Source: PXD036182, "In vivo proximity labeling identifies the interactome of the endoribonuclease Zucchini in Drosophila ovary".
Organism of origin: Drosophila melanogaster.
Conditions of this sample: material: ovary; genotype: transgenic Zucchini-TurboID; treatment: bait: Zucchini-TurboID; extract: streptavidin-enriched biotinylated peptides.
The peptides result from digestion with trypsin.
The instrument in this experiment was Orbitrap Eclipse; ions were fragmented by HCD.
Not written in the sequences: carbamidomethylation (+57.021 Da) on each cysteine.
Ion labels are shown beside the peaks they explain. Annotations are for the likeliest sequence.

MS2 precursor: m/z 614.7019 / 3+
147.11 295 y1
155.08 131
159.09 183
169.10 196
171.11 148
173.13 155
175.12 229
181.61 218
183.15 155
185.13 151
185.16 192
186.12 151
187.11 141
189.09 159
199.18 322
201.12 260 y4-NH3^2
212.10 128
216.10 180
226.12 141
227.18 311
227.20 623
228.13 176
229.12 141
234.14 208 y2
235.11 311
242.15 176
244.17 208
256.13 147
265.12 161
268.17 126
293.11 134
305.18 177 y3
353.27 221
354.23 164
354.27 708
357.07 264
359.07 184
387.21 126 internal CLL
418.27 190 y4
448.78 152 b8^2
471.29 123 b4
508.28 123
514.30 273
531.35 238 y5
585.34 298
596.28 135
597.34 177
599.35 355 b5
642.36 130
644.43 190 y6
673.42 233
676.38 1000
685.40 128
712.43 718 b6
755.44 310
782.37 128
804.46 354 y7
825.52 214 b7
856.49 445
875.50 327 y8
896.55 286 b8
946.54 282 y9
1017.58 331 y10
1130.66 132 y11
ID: KTQLQILAAACLLLASK
Confidence: 99%
Not ruled out: none found
Modifications: only the fixed ones; Molecular formula: C82H148N22O23S; Error: +1.6 ppm; Bond coverage: 13 of 16; Protein match: Cyclin D (CycD, Q9GTQ8); Organism: Drosophila melanogaster; Measured neutral mass: 1841.084 Da; Order taken from the database: K1-L4